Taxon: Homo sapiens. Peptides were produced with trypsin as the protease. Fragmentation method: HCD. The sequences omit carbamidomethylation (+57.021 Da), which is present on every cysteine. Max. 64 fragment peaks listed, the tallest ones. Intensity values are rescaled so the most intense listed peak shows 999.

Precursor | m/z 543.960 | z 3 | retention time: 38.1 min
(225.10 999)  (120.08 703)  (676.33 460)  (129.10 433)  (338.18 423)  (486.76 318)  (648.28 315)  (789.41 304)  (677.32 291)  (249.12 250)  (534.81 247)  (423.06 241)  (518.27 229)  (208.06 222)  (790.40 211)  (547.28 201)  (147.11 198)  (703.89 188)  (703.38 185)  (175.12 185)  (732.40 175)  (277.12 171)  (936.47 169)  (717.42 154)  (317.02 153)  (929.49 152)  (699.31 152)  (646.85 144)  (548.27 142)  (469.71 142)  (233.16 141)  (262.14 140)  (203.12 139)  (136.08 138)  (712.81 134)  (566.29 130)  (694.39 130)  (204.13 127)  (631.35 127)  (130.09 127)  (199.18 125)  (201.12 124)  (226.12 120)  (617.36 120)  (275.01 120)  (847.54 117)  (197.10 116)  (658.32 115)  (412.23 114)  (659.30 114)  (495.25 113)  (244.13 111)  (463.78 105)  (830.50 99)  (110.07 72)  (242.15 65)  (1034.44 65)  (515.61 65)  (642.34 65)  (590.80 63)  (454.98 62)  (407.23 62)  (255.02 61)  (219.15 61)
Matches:
1. SHILDKFIETNQGK (99%)
Mods: none
Molecular formula: C72H116N20O23
Theoretical neutral mass: 1628.8522 Da
Matched intensity: 47%
Bond coverage: 9 of 13
Protein match: Armadillo-like helical domain containing protein 1 (ARMH1, Q6PIY5)
Protein positions: 29-42
Species: Homo sapiens
Peaks accounted for:
immonium H: 110.07
immonium F: 120.08
y1-H2O: 129.10
y1-NH3: 130.09
y1: 147.11
a2: 197.10
y2: 204.13
b2: 225.10
DK internal: 244.13
b3: 338.18
b7-H2O²⁺: 412.23
y5: 547.28
b5: 566.29
y11²⁺: 646.85
y6-H2O: 658.32
y6-NH3: 659.30
y6: 676.33
b6: 694.39
y12²⁺: 703.38
y12²⁺ M+1: 703.89
y7: 789.41
y8: 936.47